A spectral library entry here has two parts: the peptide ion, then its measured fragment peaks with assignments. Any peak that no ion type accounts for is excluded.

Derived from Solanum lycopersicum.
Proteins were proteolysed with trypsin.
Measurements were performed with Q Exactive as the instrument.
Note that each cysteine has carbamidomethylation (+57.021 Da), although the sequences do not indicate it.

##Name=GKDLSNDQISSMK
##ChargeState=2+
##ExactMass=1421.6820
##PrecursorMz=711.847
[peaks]
129.102(100) y1-18
147.113(13) y1
173.128(15) internal LS-28
186.123(32) b2
201.123(12) internal LS
278.155(9) y2
301.153(14) b3
365.187(8) y3
452.218(32) y4
565.308(10) y5
702.841(9) prec-18(2+)
703.341(11) prec-17(2+)
922.438(11) y8
1009.467(45) y9
1237.577(38) y11
Estimated confidence: confident

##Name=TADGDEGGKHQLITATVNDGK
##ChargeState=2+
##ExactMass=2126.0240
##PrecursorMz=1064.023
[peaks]
204.135(76) y2
433.207(100) y4
532.274(31) y5
633.319(37) y6
704.358(43) y7
805.407(98) y8
918.493(25) y9
920.460(36) y18(2+)
920.968(45) y18(2+) iso1
950.402(38) b10-18
1031.573(30) y10
1055.021(34) prec-18(2+)
1055.511(92) prec-17(2+)
1096.460(26) b11
1296.688(37) y12
1322.631(91) b13
Estimated confidence: confident

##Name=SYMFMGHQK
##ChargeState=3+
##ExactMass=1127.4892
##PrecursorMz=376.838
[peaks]
110.072(61) imm. H
120.081(62) imm. F
129.102(11) y1-18
130.087(6) y1-17
136.076(69) imm. Y
147.113(9) y1
195.088(7) internal GH
223.108(100) a2
251.122(47) internal MF-28
258.144(18) y2-17
266.126(6) internal HQ
275.173(9) y2
279.117(6) internal MF
326.128(7) internal MGH
452.223(6) y4-17
469.254(20) y4
473.200(6) internal FMGH
600.292(22) y5
747.363(26) y6
Estimated confidence: confident

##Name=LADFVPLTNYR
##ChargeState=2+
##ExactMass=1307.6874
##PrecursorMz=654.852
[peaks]
120.081(20) imm. F
136.076(9) imm. Y
157.134(7) a2
175.119(6) y1
183.149(3) internal PL-28
185.129(8) b2
211.145(2) internal PL
219.150(3) internal FV-28
235.108(6) internal DF-28
247.144(2) internal FV
263.102(6) internal DF
300.156(26) b3
334.139(9) internal ADF
362.172(5) internal DFV
382.208(4) y6(2+)
419.229(10) a4
433.208(4) internal ADFV
447.223(5) b4
553.274(3) y4
589.295(4) internal PLTNY
666.354(3) y5
746.384(5) y6-17
763.410(100) y6
862.477(9) y7
1009.543(7) y8
1124.574(11) y9
1195.607(3) y10
Estimated confidence: confident